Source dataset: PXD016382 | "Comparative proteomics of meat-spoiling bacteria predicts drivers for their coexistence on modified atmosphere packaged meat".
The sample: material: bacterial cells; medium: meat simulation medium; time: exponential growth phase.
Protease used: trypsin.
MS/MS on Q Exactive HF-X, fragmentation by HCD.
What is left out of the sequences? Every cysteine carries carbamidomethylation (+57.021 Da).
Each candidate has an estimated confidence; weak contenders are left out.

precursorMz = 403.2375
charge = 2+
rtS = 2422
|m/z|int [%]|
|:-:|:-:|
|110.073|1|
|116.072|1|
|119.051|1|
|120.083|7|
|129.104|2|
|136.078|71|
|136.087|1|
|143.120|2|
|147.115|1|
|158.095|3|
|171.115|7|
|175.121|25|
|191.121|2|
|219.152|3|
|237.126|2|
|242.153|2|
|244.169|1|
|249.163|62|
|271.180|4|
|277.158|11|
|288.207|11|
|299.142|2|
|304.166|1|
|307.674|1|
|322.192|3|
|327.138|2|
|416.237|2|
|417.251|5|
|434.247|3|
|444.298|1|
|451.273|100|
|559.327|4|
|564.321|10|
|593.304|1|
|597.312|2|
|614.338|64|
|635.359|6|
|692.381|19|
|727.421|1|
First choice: LGAFIER
How sure: 0.99
Molecular formula: C37H60N10O10
Calculated mass: 804.4494 Da
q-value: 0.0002
Protein match: Tyrosine-protein phosphatase (CKN69_01925, A0A7Z8D1G4)
Measured neutral mass: 804.460 Da
Order not fixed by the main ion series: none
Fragment ions: {"Imm-F": 120.083, "a2": 143.120, "y1-NH3": 158.095, "b2": 171.115, "y1": 175.121, "b3": 242.153, "y2": 304.166, "y3": 417.251, "y4": 564.321, "y5": 635.359, "y6": 692.381}